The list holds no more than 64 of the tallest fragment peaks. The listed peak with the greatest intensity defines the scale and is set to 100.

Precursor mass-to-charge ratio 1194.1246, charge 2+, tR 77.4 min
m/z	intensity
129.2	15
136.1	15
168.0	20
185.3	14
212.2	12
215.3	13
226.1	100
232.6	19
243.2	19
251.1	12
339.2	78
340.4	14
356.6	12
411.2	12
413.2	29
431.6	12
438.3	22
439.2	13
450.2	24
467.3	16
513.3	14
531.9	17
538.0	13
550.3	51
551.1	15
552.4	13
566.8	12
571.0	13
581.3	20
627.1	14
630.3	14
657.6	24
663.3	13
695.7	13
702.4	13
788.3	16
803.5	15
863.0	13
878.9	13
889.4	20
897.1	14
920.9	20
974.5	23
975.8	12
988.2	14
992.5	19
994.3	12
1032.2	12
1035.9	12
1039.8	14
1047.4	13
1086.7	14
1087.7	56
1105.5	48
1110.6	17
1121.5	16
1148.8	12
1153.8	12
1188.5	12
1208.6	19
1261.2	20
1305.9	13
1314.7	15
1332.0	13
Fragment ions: 413.2 y3 +HEK, 550.3 y4 +H, 992.5 y8, 1121.5 y9 +E, 1208.6 y10 +S, 243.2 b2 +EL, 581.3 b5 +PQL, 988.2 b18++, 129.2 y1-H2O, 974.5 y8-H2O, 450.2 b4-H2O, 663.3 y5 or b6-NH3, 551.1 y4 isotope
Plausible peptides:
#1 ELPQLVASVIESESEILHHEK [0.90]
PTMs: none; Elemental formula: C105H171N27O36; Calculated monoisotopic mass: 2386.2380 Da; Matched intensity: 22%; Protein: E3 ubiquitin-protein ligase UBR4 (UBR4, Q5T4S7); Position in protein: 48-68; Species: Homo sapiens; Precursor neutral mass: 2386.235 Da

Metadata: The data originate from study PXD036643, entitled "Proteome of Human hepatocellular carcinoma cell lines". The sample was obtained from Homo sapiens. Conditions of this sample: run type: fraction series; strain: HCCLM3; material: cultured cells; health: hepatocellular carcinoma; medium: DMEM with 10% fetal bovine serum; extract: whole-cell lysate tryptic peptides, high-pH reversed-phase fractionated; fraction: 4. Peptides were produced with trypsin as the protease. These are HCD spectra acquired on Q Exactive HF. Fragment m/z values are accurate only to about 0.5.